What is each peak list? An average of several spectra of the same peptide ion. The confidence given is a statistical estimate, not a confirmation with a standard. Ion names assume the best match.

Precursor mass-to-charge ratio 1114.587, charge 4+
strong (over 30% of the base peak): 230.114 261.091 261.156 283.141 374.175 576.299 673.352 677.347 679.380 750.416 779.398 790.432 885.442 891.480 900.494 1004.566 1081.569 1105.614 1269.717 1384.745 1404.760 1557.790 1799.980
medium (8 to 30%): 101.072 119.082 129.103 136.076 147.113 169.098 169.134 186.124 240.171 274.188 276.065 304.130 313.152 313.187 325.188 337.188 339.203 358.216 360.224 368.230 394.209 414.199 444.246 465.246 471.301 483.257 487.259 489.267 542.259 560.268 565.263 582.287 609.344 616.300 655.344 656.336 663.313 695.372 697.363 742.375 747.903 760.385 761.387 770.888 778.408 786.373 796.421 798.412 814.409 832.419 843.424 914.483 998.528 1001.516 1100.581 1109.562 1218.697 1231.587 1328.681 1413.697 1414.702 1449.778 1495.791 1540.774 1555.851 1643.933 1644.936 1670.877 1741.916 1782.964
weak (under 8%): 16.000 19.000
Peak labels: 101.072 [imm(Q)]; 129.103 [y1-H2O]; 136.076 [imm(Y)]; 147.113 [y1]; 169.098 [int(PA)]; 230.114 [b2]; 261.156 [y2]; 283.141 [int(PAN)]; 313.152 [b3-H2O]; 325.188 [int(GPVA)]; 339.203 [int(PVAA)]; 360.224 [y3]; 414.199 [b4-H2O]; 444.246 [int(TTQL)]; 489.267 [y4]; 542.259 [b5-H2O]; 560.268 [b5]; 576.299 [y5]; 582.287 [int(PANIGE)]; 655.344 [b6-H2O]; 656.336 [b6-H2O M+1]; 673.352 [b6]; 677.347 [y6]; 742.375 [b7-H2O]; 750.416 [y14-H2O++]; 760.385 [b7]; 790.432 [y7]; 843.424 [b8-H2O]; 891.480 [y8]; 900.494 [y17++]; 1004.566 [y9]; 1105.614 [y10]; 1218.697 [y11]; 1231.587 [b12]; 1404.760 [y13]; 1449.778 [y29++]; 1540.774 [b15-NH3]; 1557.790 [b15]; 1782.964 [y17-NH3]; 1799.980 [y17]
Peptide call: TQTTQLSTGGQQLNVPGISGPVAAYSVPANIGELTLTLTSEVNK
Probability correct: 90%
Formula: C193H320N52O68 | Calculated mass: 4454.3181 Da

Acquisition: In terms of species, the sample is from Escherichia coli. Acquired with HCD fragmentation.